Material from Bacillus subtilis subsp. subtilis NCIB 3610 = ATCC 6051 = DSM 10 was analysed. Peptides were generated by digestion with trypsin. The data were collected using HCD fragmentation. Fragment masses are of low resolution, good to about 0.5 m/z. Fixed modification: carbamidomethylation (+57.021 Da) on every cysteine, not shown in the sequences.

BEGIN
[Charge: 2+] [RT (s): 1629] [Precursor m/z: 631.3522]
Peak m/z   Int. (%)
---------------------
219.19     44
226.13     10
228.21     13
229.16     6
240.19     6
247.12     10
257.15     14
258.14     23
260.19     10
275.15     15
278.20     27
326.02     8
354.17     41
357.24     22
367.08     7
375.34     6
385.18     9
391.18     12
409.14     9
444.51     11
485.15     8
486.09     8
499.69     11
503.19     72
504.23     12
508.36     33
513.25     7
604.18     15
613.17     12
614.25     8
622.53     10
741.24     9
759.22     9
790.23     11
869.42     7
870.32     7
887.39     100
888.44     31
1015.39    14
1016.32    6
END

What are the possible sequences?
FVKPSVTPMQK
Confidence: 99%

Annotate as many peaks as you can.
275.15 -> y(2)+, 503.19 -> y(4)+, 604.18 -> y(5)+, 790.23 -> y(7)+, 887.39 -> y(8)+, 1015.39 -> y(9)+, 508.36 -> y(9)++, 247.12 -> b(2)+, 375.34 -> b(3)+, 759.22 -> b(7)+, 257.15 -> y(2)-H2O+, 258.14 -> y(2)-NH3+, 485.15 -> y(4)-H2O+, 869.42 -> y(8)-H2O+, 357.24 -> b(3)-H2O+, 741.24 -> b(7)-H2O+, 219.19 -> a(2)+, 622.53 -> precursor-H2O++, 504.23 -> y(4)+ iso1, 888.44 -> y(8)+ iso1, 1016.32 -> y(9)+ iso1

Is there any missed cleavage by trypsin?
The peptide contains none.